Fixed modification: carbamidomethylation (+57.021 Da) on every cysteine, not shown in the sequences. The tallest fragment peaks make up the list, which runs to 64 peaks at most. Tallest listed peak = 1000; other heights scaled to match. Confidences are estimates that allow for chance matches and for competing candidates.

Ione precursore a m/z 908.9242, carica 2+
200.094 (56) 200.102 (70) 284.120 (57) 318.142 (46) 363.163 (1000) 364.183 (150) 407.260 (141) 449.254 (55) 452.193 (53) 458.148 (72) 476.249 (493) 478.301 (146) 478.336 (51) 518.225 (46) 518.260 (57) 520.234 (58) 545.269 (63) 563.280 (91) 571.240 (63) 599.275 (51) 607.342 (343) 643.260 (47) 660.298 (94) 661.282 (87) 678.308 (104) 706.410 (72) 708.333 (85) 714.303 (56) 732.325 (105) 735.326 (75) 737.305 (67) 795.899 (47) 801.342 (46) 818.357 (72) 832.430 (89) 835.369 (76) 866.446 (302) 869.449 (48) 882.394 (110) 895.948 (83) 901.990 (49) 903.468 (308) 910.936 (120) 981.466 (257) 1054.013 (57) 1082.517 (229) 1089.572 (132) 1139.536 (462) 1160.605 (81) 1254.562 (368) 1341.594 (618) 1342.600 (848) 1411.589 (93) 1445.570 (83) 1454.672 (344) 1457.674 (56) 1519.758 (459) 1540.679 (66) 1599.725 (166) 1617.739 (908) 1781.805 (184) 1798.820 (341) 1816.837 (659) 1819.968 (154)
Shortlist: {"AQYISDGTDCVEAFLK": 0.99}
Modified residues: only the fixed ones
Formula: C79H121N19O28S
Calculated mass: 1815.8349 Da
Error: -0.6 ppm
Matched intensity: 69%
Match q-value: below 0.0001
Measured neutral mass: 1815.834 Da
Peaks accounted for:
200.102	b(2)+
363.163	b(3)+
364.183	int. YIS
407.260	y(3)+
476.249	b(4)+
478.301	y(4)+
545.269	b(5)-H2O+
563.280	b(5)+
607.342	y(5)+
660.298	b(6)-H2O+
661.282	b(6)-NH3+
678.308	b(6)+
706.410	y(6)+
735.326	b(7)+
818.357	b(8)-H2O+
866.446	y(7)+
981.466	y(8)+
1082.517	y(9)+
1139.536	y(10)+
1254.562	y(11)+
1341.594	y(12)+
1342.600	y(12)+ isotope
1454.672	y(13)+
1599.725	y(14)-H2O+
1617.739	y(14)+
1816.837	p+

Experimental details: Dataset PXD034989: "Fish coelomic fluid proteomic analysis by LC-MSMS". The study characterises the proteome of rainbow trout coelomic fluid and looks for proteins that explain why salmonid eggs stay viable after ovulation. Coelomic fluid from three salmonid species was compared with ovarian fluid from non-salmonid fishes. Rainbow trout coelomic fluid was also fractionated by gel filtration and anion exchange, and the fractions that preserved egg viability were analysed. Proteolysis: trypsin. The instrument was timsTOF Pro.